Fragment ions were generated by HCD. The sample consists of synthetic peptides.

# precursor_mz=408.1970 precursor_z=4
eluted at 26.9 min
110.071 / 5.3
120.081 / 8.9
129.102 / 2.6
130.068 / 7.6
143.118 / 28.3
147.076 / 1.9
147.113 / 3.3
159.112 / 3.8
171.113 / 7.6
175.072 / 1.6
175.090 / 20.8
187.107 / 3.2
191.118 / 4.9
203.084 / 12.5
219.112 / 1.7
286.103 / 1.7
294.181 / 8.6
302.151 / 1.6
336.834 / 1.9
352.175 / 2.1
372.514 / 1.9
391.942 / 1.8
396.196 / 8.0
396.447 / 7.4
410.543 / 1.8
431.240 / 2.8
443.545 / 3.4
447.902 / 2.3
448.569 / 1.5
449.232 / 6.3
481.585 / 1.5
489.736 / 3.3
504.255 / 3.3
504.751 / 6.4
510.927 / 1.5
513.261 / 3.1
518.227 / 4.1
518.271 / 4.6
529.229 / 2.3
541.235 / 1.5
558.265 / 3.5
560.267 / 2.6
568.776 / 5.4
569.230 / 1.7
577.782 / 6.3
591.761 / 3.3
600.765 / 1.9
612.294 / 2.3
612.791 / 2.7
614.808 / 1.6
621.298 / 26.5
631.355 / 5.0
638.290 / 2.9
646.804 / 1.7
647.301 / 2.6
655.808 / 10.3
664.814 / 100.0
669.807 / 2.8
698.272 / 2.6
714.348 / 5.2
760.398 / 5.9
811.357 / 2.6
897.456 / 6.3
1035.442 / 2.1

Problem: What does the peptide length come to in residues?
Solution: Residues: 14.

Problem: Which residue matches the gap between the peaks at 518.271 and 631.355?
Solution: Here the gap is 113.084, a match for leucine or isoleucine (L/I) with its residue mass of 113.084.

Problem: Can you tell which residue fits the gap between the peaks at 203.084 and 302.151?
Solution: Gap: 99.067 | Match: valine (V) | Residue mass: 99.068

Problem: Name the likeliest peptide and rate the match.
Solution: MAVSSEQHELSHFK
Conf.: high, 99%

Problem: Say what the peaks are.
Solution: y(1) 147.113; y(2) 294.181; y(3) 431.240; y(4) 518.271; y(5) 631.355; y(6) 760.398; y(7) 897.456; y(7)++ 449.232; y(8)++ 513.261; y(9)++ 577.782; y(10)++ 621.298; y(11)++ 664.814; y(11)+++ 443.545; y(12)++ 714.348; b(2) 203.084; b(3) 302.151; y(1)-H2O 129.102; y(8)-H2O++ 504.255; y(8)-NH3++ 504.751; y(9)-H2O++ 568.776; y(10)-H2O++ 612.294; y(11)-H2O++ 655.808; b(11)-NH3++ 591.761; a(2) 175.090; int. AV-CO 143.118; int. SS-CO 147.076; int. VS-CO 159.112; int. AV 171.113; int. SS 175.072; int. VS 187.107; imm(H) 110.071; imm(F) 120.081; y(10)-H2O++ M+1 612.791